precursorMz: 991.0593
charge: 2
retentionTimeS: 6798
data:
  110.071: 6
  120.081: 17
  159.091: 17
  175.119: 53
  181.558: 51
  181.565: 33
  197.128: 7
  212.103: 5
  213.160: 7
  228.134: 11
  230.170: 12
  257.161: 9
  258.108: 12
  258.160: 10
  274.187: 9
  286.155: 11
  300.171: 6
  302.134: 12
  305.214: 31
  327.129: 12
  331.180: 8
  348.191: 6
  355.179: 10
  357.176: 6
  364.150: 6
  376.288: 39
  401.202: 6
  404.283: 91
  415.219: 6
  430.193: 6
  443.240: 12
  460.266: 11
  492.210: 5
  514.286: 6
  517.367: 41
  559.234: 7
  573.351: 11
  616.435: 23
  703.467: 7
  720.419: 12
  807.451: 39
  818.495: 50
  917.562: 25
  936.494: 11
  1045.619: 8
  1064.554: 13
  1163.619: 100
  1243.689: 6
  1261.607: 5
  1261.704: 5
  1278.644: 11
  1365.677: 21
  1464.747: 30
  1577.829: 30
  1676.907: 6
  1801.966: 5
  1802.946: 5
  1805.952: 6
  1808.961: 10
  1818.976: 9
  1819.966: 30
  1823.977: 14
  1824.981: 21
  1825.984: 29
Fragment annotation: 175.119: y1 +R; 274.187: y2 +V; 460.266: y3 +W; 573.351: y4 +I; 720.419: y5 +F; 807.451: y6 +S; 936.494: y7 +E; 1064.554: y8 +Q; 1163.619: y9 +V; 1278.644: y10 +D; 1365.677: y11 +S; 1464.747: y12 +V; 1577.829: y13 +I; 404.283: b1 +[+304.2071]-V; 517.367: b2 +I; 616.435: b3 +V; 703.467: b4 +S; 818.495: b5 +D; 917.562: b6 +V; 1045.619: b7 +Q; 1261.704: b9 +ES; 257.161: y2-NH3; 443.240: y3-NH3; 1243.689: b9-H2O; 376.288: a1; 213.160: int IV; 228.134: int VQ; 258.108: int QE; 258.160: int WV-CO; 286.155: int WV; 300.171: int IW; 302.134: int VSD; 348.191: int SFI; 357.176: int VQE; 364.150: int ESF; 401.202: int VSDV; 415.219: int IVSD; 430.193: int SDVQ; 492.210: int QESF; 120.081: F immonium; 159.091: W immonium; 305.214: cleaved tag
Peptide call: [+304.2071]-VIVSDVQESFIWVR
Confidence: confident, 99%
Modifications: a TMTpro tag on the N-terminus; Monoisotopic mass: 1980.1005 Da; Mass error: +1.8 ppm; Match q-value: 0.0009; Precursor neutral mass: 1980.104 Da

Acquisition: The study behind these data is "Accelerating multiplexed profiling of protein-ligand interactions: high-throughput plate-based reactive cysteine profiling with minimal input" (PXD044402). The sample comes from Homo sapiens. The study develops a plate-based, low-input, 18-plex TMT reactive cysteine profiling platform and uses it to screen electrophile libraries and covalent drugs for cysteine engagement in native human cell proteomes. Compound-treated lysates are labelled with a desthiobiotin iodoacetamide probe, multiplexed with TMT, enriched on streptavidin and analysed by LC-MS/MS. Experimental condition: strain: HEK293T; material: cell lysate; extract: DBIA-labelled cysteine peptides, streptavidin enrichment. Proteolysis: trypsin. Fragmentation was carried out by HCD, with Orbitrap Eclipse as the instrument.